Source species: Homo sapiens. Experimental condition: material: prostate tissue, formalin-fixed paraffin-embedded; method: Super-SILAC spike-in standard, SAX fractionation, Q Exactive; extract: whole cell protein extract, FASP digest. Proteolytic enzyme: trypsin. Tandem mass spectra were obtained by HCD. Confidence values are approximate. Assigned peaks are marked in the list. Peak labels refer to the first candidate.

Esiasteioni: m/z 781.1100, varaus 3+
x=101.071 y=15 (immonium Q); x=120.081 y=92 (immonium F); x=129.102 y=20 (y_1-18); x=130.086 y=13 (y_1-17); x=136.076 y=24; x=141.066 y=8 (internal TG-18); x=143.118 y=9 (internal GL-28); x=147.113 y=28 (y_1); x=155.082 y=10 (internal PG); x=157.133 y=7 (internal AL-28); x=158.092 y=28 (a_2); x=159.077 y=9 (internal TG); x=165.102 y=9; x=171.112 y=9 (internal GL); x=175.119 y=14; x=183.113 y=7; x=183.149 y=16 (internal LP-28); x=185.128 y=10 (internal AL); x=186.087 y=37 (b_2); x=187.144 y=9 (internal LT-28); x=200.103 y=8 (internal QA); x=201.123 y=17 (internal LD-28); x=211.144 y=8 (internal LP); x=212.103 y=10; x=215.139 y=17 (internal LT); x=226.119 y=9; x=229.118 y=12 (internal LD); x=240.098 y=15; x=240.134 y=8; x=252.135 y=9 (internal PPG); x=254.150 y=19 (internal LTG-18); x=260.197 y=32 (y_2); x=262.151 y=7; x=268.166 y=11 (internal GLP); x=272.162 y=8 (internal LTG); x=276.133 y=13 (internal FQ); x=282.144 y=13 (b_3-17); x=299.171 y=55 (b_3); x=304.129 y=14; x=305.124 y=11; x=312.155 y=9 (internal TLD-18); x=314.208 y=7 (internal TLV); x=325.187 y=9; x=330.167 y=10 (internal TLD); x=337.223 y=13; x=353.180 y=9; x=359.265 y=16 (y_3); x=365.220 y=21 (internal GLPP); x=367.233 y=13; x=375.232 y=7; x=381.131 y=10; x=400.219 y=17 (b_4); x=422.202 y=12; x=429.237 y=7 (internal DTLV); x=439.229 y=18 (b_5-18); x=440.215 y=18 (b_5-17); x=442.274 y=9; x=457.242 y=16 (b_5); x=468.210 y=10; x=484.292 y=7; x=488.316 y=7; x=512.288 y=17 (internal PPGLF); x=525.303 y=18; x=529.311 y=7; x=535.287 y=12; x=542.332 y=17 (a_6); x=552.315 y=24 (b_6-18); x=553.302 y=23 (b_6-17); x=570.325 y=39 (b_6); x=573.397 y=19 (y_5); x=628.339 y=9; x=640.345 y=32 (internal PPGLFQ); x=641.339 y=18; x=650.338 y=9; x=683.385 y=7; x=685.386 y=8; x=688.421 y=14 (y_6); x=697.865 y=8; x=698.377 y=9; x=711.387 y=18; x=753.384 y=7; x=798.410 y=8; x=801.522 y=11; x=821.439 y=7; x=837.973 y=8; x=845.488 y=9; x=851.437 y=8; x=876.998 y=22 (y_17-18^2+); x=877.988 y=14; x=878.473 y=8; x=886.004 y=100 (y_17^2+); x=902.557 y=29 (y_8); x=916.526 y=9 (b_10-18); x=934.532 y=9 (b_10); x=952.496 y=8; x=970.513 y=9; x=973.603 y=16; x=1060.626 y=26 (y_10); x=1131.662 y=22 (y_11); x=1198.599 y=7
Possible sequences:
1) NALTGLPPGLFQASATLDTLVLK selected as M+1 (probable, 90%)
Mods: none
Elemental formula: C107H178N26O32
Explained intensity: 69%
Cleavages seen: 14 of 22
Residues whose order the peaks leave open: N1-A2, P7-L10, F11-Q12, S14-A15, T16-L17, T19-L20